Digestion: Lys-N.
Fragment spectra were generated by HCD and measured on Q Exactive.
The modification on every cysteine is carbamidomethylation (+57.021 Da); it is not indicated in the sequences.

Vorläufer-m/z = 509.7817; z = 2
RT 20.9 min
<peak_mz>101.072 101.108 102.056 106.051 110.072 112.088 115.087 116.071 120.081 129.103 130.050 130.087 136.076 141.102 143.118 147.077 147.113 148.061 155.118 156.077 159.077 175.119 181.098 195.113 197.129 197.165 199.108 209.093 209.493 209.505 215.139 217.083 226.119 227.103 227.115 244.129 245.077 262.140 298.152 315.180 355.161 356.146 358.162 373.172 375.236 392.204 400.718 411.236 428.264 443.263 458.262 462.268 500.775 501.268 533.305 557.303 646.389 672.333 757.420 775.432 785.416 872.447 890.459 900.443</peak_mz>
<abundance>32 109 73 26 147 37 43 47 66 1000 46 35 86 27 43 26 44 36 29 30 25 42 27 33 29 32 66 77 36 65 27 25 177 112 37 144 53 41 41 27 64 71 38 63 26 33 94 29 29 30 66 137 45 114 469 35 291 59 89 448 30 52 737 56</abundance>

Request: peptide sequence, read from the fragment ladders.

At charge 2+, a precursor m/z of 509.7817 gives a neutral mass of 1017.549 Da.

From the C-terminus, the y series, with water plus one proton (19.018) as its origin:
y1 106.051: +87.033 = S
y3 375.236: +269.185 = a gap (could be L/I + R, in either order)
y4 462.268: +87.032 = S
y5 533.305: +71.037 = A
y6 646.389: +113.084 = L/I
y7 775.432: +129.043 = E
y8 890.459: +115.027 = D
What is left from the last y ion to MH+: 128.10 = K

Beginning at a proton (1.007), read the b ions from the N-terminus:
b2 244.129: +243.122 = a gap (could be D + K, or R + S, in either order)
b3 373.172: +129.043 = E

Putting the steps together: KDELAS{269.185}S. This is not a full sequence. I and L are not distinguished.

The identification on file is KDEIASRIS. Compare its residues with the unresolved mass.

The gap of 269.185 is RI, calculated 269.185.
The peptide's calculated mass is 1017.545 Da.

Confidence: firm, 99%
What each peak is:
m/z 106.051: y1
m/z 375.236: y3
m/z 462.268: y4
m/z 533.305: y5
m/z 646.389: y6
m/z 775.432: y7
m/z 890.459: y8
m/z 244.129: b2
m/z 373.172: b3
m/z 400.718: b7++
m/z 757.420: y7-H2O
m/z 872.447: y8-H2O
m/z 226.119: b2-H2O
m/z 227.103: b2-NH3
m/z 355.161: b3-H2O
m/z 356.146: b3-NH3
m/z 392.204: b7-NH3++
m/z 101.108: a1
m/z 500.775: precursor-H2O++
m/z 501.268: precursor-NH3++
m/z 159.077: int. AS
m/z 217.083: int. DE-CO
m/z 245.077: int. DE
m/z 315.180: int. ASR
m/z 358.162: int. DEI
m/z 428.264: int. IASR
m/z 102.056: immonium E
m/z 112.088: immonium R-NH3